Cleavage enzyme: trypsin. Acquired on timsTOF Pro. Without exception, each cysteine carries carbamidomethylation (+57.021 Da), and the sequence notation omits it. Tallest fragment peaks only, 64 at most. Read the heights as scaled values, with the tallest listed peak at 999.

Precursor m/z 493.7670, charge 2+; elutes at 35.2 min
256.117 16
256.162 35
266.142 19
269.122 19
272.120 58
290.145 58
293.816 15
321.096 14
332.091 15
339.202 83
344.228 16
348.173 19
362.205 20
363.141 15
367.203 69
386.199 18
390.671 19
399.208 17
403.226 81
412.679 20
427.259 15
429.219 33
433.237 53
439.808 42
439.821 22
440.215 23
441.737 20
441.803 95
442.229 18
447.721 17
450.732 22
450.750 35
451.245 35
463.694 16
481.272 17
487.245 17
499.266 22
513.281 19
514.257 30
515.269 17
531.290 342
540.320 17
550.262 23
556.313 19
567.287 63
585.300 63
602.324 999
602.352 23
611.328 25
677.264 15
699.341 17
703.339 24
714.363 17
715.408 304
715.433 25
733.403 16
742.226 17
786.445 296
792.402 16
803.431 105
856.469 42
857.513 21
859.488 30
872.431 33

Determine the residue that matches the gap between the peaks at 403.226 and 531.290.
Here the gap is 128.064, a match for glutamine (Q) with its residue mass of 128.059.

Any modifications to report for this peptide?
The answer is no.

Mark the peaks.
AAL internal	256.162
b3	272.120
y2	290.145
y3-NH3	386.199
y3	403.226
y4-H2O	513.281
y4-NH3	514.257
y4	531.290
y5-NH3	585.300
y5	602.324
y6	715.408
y7	786.445

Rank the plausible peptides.
EAALAQIDR (0.99)